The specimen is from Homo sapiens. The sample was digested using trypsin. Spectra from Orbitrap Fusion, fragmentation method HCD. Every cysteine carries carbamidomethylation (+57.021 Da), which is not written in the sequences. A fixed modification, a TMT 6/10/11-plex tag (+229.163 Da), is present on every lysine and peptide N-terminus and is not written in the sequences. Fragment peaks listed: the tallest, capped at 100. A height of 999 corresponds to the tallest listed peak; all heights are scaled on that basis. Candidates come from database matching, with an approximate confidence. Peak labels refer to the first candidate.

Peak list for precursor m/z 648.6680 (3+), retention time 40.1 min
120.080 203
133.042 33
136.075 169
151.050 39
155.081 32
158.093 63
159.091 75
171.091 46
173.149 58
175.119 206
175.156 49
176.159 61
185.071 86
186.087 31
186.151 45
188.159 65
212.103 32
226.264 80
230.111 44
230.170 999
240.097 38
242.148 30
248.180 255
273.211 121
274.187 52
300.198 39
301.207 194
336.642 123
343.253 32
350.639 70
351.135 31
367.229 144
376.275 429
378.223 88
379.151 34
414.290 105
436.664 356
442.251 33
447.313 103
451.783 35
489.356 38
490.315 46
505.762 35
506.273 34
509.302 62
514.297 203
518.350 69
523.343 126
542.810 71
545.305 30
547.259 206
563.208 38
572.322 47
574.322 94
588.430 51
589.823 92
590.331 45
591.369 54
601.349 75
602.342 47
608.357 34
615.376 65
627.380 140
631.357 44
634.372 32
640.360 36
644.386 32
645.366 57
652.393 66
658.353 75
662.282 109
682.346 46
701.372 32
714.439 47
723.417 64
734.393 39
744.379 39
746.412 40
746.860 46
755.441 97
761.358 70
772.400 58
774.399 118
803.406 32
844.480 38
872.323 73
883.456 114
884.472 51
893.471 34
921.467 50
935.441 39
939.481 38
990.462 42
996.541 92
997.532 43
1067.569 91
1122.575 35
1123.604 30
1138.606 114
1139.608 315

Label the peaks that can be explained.
m/z 230.170: cleaved tag
m/z 547.259: y4
m/z 175.119: y1
m/z 120.080: imm(F)
m/z 514.297: b2
m/z 367.229: b1
m/z 627.380: b3
m/z 662.282: y5
m/z 755.441: b4
m/z 378.223: b4++
m/z 159.091: imm(W)
m/z 761.358: y6
m/z 158.093: y1-NH3
m/z 990.462: y8
m/z 442.251: b5++

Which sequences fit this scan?
HFLQQATQVN(deam)AWDR
Estimated probability: 0.99
Competing matches: n/a

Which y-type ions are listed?
y1, y4, y5, y6 and y8.

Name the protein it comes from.
Nuclear pore glycoprotein p62 (NUP62, P37198), residues 350 to 363.

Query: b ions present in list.
b1, b2, b3, b4 and b5.